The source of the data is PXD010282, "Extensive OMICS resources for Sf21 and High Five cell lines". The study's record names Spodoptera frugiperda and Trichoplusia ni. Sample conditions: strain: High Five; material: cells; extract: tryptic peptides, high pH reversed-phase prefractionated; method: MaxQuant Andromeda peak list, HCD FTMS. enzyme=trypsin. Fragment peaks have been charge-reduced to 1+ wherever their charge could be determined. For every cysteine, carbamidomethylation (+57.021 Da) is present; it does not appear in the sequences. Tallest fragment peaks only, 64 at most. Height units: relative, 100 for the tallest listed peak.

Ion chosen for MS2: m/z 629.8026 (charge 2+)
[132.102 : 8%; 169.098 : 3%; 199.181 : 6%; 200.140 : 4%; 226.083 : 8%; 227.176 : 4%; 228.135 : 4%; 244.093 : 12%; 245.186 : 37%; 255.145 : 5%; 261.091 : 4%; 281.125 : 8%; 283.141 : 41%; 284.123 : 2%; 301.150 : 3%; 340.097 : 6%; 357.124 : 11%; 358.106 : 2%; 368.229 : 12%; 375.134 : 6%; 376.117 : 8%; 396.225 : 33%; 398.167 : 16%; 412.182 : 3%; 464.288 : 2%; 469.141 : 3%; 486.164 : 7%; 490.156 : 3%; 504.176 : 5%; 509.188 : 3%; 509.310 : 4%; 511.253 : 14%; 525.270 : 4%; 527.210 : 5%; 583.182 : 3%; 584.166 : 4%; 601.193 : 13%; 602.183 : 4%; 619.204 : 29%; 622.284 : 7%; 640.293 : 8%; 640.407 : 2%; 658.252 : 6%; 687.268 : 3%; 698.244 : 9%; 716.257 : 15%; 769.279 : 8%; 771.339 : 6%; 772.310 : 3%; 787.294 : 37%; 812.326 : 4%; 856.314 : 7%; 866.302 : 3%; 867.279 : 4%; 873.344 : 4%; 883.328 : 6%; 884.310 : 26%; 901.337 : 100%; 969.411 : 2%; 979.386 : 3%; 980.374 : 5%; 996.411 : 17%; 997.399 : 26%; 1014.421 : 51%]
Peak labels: y1 (132.10); y2 (245.19); y6 (640.41); b2 (244.09); b3 (375.13); b4 (504.18); b5 (619.20); b6 (716.26); b7 (787.29); b8 (901.34); b9 (1014.42); y2-H2O (227.18); b2-H2O (226.08); b3-H2O (357.12); b3-NH3 (358.11); b4-H2O (486.16); b5-H2O (601.19); b5-NH3 (602.18); b6-H2O (698.24); b7-H2O (769.28); b8-H2O (883.33); b8-NH3 (884.31); b9-H2O (996.41); b9-NH3 (997.40); a8 (873.34); internal PA (169.10); internal NI-CO (200.14); internal NI (228.14); internal ME (261.09); internal PAN (283.14); internal DPA (284.12); internal MED (376.12); internal PANI (396.23); internal DPAN (398.17); internal PANII (509.31)
Proposed peptides: {"ENMEDPANIIL": "confident, 99%"}
Modified residues: none; Elemental formula: C53H87N13O20S; Monoisotopic mass: 1257.5911 Da; Source protein: dihydrolipoyllysine-residue acetyltransferase (LOC113507738, A0A7E5X265); Position in protein: 506-516; Taxon: Trichoplusia ni; Residues whose order the peaks leave open: E1-N2